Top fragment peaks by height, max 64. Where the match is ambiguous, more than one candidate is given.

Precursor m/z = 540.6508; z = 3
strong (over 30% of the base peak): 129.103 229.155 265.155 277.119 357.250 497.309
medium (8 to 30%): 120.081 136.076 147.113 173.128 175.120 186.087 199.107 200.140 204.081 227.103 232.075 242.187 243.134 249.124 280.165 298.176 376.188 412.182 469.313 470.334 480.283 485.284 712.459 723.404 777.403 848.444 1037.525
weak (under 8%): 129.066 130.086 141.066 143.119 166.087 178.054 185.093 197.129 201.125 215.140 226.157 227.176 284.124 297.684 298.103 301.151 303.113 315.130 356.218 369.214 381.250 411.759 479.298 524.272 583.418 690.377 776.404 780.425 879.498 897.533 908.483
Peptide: KAPSLPEGQEIIKPL (prob. 99%)
Molecular formula: C74H126N18O22
Monoisotopic mass: 1618.9294 Da
Intensity explained: 41%
Cleavages seen: 10 of 14
Neutral mass: 1618.931 Da
Specificity: one end was not made by the enzyme
Residues whose order the peaks leave open: K1-A2, P3-L5, P14-L15
Peak identities: 229.155 [y2], 497.309 [b5], 357.250 [y3], 298.176 [internal PSL], 470.334 [y4], 723.404 [b7], 1037.525 [b10], 712.459 [y6], 480.283 [b5-NH3], 412.182 [internal PEGQ], 280.165 [b3-NH3], 200.140 [b2], 469.313 [a5], 284.124 [internal PEG], 780.425 [b8], 583.418 [y5], 524.272 [internal PSLPE], 369.214 [internal APSL], 356.218 [internal EII], 479.298 [b5-H2O], 315.130 [internal EGQ], 897.533 [y8], 297.684 [b6 2+], 411.759 [y7-H2O 2+], 908.483 [b9]

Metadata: Organisms in this study: Chlamydomonas reinhardtii and Saccharomyces cerevisiae. Experimental condition: material: cell lysate; medium: full medium with 2% glucose; extract: GFP-Trap co-immunoprecipitation, on-bead tryptic digest. Proteins were proteolysed with trypsin. Measured on Q Exactive HF. Charge deconvolution was applied to those fragments whose charge was readable.